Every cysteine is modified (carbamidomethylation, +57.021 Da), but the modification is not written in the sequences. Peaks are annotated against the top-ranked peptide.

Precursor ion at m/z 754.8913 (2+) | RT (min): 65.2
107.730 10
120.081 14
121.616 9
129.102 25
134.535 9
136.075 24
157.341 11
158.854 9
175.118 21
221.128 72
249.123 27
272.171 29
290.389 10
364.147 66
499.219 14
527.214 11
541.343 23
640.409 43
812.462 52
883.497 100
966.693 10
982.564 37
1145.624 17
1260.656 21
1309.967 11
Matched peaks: 883.497 (y9) | 221.128 (a2) | 364.147 (b3) | 812.462 (y8) | 640.409 (y6) | 982.564 (y10) | 272.171 (y2) | 249.123 (b2) | 136.075 (imm(Y)) | 541.343 (y5) | 175.118 (y1) | 1260.656 (y12) | 1145.624 (y11) | 499.219 (a4) | 120.081 (imm(F)) | 527.214 (b4)
Assignment: TFDYVAGDVGIVPR (very high, 99%)
PTMs: none | Calculated monoisotopic mass: 1507.7671 Da | Bonds covered: 9 of 13 | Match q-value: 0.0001 | Protein match: Cupin type-1 domain-containing protein (ASPBRDRAFT_132814, A0A1L9U9W3) | Precursor neutral mass: 1507.768 Da | Stretches of unproven order: T1-F2, G7-D8, G10-V12

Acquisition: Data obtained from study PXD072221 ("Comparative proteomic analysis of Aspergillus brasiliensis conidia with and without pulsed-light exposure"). The sample was prepared from Aspergillus brasiliensis CBS 101740. The peptides result from digestion with trypsin. MS used: Q Exactive HF.